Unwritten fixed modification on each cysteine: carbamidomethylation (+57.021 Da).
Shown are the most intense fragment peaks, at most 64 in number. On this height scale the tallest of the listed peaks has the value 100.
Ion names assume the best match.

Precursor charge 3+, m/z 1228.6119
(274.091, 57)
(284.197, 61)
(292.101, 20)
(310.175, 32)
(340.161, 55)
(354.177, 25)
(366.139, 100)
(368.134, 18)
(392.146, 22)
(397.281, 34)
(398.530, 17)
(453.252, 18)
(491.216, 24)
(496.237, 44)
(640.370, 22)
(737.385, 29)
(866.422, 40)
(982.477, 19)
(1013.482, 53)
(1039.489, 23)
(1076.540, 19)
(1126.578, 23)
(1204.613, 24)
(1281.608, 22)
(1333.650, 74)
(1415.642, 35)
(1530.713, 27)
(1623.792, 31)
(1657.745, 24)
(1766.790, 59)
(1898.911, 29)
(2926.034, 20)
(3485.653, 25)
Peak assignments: 310.175 = y_2, 340.161 = int. PQN, 392.146 = int. FDE, 491.216 = b_4, 496.237 = y_4, 737.385 = y_6, 866.422 = y_7, 1013.482 = y_8, 1126.578 = y_9, 1204.613 = b_10, 1333.650 = b_11, 1415.642 = y_11, 1657.745 = y_13, 1898.911 = y_15
Peptide: VFDEFKPLVEEPQNLIKQNCELFEQLGEYK
Assignment confidence: fairly confident
Mods: only the fixed ones; Chemical formula: C168H255N39O52S; Theoretical neutral mass: 3682.8229 Da; Precursor mass error: -2.4 ppm; Intensity explained: 45%; Bond coverage: 12 of 29; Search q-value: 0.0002; Protein match: Albumin (ALB, P02768); Precursor neutral mass: 3682.814 Da; Residues whose order the peaks leave open: V1-E4, F5-E10, P12-L15, I16-K17, Q18-N19, C20-E21, Q25-L26, G27-E28, Y29-K30

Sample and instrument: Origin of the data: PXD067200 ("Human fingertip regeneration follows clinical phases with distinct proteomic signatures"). Taxonomy: Homo sapiens. The digestion used trypsin. Mass spectrometer: Q Exactive HF.